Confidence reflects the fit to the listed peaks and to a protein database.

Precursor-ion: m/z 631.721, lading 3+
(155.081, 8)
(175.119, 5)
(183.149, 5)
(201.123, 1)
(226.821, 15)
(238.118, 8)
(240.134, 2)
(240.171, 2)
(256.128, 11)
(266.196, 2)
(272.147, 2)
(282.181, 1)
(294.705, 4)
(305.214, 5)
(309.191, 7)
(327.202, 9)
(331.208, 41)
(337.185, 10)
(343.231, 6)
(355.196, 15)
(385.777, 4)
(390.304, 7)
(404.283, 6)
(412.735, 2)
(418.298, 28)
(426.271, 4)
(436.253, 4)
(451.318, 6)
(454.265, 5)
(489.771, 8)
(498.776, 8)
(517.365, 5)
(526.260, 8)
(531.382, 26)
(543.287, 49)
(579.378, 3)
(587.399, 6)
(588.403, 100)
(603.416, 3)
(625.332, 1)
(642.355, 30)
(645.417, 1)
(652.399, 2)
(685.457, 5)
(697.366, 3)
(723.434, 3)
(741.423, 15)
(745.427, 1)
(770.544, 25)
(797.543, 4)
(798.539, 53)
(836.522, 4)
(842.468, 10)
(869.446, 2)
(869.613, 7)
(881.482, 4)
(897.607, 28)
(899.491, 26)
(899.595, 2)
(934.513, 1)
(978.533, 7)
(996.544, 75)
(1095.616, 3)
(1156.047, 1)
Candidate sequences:
1. [TMTpro]-LLGPIVPGTVVPN[Deamidated]GVR, 99%
PTMs: a TMTpro tag on the N-terminus and deamidation on N13
Molecular formula: C81[13C]7H150N20[15N]2O23
Share of listed intensity explained: 83%
Backbone bonds with an ion: 13 of 15
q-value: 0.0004
Fragment ions: int. GP 155.081, y1 175.119, int. TV 201.123, int. PGT-H2O 238.118, int. PGT 256.128, y5^2+ 272.147, intact tag 305.214, y3 331.208, int. VPGT 355.196, a1 390.304, y8-H2O^2+ 412.735, b1 418.298, int. PGTVV 454.265, y10-H2O^2+ 489.771, y10^2+ 498.776, y5-NH3 526.260, b2 531.382, y5 543.287, b3 588.403, y6-NH3 625.332, y6 642.355, b4 685.457, y7 741.423, a5 770.544, b5 798.539, y8 842.468, a6 869.613, y9-H2O 881.482, b6 897.607, y9 899.491, y10-H2O 978.533, y10 996.544, y11 1095.616

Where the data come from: The enzyme used for digestion was trypsin. The mass spectrometer was Orbitrap Fusion Lumos.